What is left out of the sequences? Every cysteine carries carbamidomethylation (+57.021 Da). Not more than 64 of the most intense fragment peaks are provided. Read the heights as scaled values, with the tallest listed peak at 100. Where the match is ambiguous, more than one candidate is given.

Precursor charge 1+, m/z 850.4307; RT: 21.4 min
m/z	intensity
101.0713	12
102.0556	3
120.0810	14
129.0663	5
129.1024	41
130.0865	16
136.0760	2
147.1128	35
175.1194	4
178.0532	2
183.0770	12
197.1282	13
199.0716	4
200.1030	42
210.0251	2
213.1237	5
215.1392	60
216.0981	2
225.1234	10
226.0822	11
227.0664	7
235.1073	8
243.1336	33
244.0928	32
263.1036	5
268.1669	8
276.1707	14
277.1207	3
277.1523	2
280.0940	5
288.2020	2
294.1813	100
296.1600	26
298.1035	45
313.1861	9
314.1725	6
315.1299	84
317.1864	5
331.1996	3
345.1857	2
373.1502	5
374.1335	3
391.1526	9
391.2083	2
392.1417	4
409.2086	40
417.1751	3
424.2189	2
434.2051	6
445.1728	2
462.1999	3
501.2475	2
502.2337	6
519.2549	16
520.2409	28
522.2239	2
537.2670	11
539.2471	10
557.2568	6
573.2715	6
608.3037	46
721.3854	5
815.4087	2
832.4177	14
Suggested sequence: EIAQDFK
Est. probability: 99%
Modifications: none; Matched intensity: 74%; Bonds covered: 6 of 6; Measured neutral mass: 849.423 Da; Order not shown by the fragments: none
Ion assignments:
101.0713	12	imm Q
102.0556	3	a(1)
120.0810	14	imm F
129.0663	5	unassigned
129.1024	41	y(1)-H2O
130.0865	16	unassigned
136.0760	2	unassigned
147.1128	35	y(1)
175.1194	4	unassigned
178.0532	2	unassigned
183.0770	12	unassigned
197.1282	13	unassigned
199.0716	4	unassigned
200.1030	42	int(AQ)
210.0251	2	unassigned
213.1237	5	unassigned
215.1392	60	a(2)
216.0981	2	int(QD-CO)
225.1234	10	unassigned
226.0822	11	unassigned
227.0664	7	unassigned
235.1073	8	int(DF-CO)
243.1336	33	b(2)
244.0928	32	int(QD)
263.1036	5	int(DF)
268.1669	8	unassigned
276.1707	14	y(2)-H2O
277.1207	3	unassigned
277.1523	2	unassigned
280.0940	5	unassigned
288.2020	2	unassigned
294.1813	100	y(2)
296.1600	26	unassigned
298.1035	45	unassigned
313.1861	9	int(IAQ)
314.1725	6	b(3)
315.1299	84	int(AQD)
317.1864	5	unassigned
331.1996	3	unassigned
345.1857	2	unassigned
373.1502	5	unassigned
374.1335	3	unassigned
391.1526	9	unassigned
391.2083	2	unassigned
392.1417	4	unassigned
409.2086	40	y(3)
417.1751	3	unassigned
424.2189	2	b(4)-H2O
434.2051	6	unassigned
445.1728	2	unassigned
462.1999	3	int(AQDF)
501.2475	2	unassigned
502.2337	6	unassigned
519.2549	16	y(4)-H2O
520.2409	28	y(4)-NH3
522.2239	2	unassigned
537.2670	11	y(4)
539.2471	10	b(5)-H2O
557.2568	6	b(5)
573.2715	6	unassigned
608.3037	46	y(5)
721.3854	5	y(6)
815.4087	2	unassigned
832.4177	14	precursor-H2O

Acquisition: The sample under study is from Mus musculus. Digestion protease: trypsin. Spectra were acquired on Q Exactive HF.